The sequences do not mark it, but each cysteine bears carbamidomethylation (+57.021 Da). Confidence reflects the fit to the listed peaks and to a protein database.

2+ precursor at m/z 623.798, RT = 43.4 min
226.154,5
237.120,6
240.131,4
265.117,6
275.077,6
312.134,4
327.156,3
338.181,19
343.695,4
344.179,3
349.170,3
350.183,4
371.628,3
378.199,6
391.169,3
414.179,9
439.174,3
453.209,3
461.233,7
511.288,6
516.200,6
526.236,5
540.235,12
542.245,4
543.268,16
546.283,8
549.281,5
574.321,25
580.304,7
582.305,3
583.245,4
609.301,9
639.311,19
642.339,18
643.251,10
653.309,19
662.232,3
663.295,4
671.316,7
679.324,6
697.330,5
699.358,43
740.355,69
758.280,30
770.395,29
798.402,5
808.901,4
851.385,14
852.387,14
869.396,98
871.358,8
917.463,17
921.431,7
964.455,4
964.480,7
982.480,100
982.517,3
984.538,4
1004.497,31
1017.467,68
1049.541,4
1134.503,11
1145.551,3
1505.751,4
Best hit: TYLETVSDYR
Est. probability: 99%
Elemental formula: C55H83N13O20 | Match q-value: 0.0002 | Measured neutral mass: 1245.581 Da
Ion assignments: a_2 = 237.12 | b_2 = 265.12 | y_2 = 338.18 | int. LET = 344.18 | b_3 = 378.20 | y_3 = 453.21 | y_4 = 540.24 | y_5 = 639.31 | y_6 = 740.36 | y_7-H2O = 851.39 | y_7-H2O iso1 = 852.39 | y_7 = 869.40 | y_8-H2O = 964.48 | y_8 = 982.48 | y_9 = 1145.55

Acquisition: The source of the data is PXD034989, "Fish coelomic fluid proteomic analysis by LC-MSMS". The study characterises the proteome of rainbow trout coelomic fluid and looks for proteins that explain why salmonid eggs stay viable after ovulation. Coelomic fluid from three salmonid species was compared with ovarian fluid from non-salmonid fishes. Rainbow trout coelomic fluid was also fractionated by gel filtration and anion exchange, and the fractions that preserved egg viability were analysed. The protease here was trypsin. The data come from timsTOF Pro.